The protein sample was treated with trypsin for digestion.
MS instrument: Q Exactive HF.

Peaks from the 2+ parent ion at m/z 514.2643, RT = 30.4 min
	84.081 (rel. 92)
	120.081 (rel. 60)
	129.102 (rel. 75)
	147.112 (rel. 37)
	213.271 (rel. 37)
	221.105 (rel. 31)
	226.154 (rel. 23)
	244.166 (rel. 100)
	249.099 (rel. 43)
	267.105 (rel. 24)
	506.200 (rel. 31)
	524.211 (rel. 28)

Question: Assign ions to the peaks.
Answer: 147.112 y1 | 244.166 y2 | 267.105 b2 | 524.211 b4 | 129.102 y1-H2O | 226.154 y2-H2O | 249.099 b2-H2O | 506.200 b4-H2O | 84.081 immonium K-NH3 | 120.081 immonium F

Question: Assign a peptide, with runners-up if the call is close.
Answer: EHEQIFPK (99%)